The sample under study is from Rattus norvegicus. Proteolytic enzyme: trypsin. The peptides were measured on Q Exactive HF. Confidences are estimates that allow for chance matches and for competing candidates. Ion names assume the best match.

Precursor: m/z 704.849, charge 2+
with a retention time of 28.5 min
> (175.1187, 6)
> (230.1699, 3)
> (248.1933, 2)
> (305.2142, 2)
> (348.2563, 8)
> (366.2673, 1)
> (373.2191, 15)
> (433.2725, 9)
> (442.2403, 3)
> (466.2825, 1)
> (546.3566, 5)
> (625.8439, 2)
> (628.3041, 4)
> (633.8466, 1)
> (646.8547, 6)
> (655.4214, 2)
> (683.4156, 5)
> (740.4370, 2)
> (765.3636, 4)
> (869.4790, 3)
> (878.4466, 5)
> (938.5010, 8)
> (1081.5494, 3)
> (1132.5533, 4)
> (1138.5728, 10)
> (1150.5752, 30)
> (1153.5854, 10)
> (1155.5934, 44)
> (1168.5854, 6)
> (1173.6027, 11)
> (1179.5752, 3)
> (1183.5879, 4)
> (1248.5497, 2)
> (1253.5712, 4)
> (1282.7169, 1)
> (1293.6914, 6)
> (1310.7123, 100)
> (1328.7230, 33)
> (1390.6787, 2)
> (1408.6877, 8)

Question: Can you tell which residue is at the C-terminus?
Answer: Arginine, written R.

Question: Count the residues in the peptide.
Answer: Peptide length = 9 residues.

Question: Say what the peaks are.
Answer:
| m/z | ion |
|---|---|
| 373.2191 | y3 |
| 433.2725 | b1 |
| 938.5010 | b6-H3PO4 |
| 1408.6877 | parent |
| 175.1187 | y1 |
| 546.3566 | b2 |
| 878.4466 | y8-H3PO4 |
| 683.4156 | b3 |
| 765.3636 | y7-H3PO4 |
| 628.3041 | y6-H3PO4 |
| 442.2403 | y4-H3PO4 |
| 869.4790 | b5 |
| 305.2142 | whole tag |
| 740.4370 | b4 |
| 655.4214 | a3 |

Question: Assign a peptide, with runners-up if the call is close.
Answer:
#1 (+304.21)-QLHGES(+79.97)PTR	0.99

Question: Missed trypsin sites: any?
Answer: No, none.

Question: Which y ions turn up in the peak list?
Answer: y1 and y3.

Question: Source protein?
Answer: Regulating synaptic membrane exocytosis protein 2 (Rims2, Q9JIS1), residues 889 to 897.

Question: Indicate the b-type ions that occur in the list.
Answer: b1, b2, b3, b4 and b5.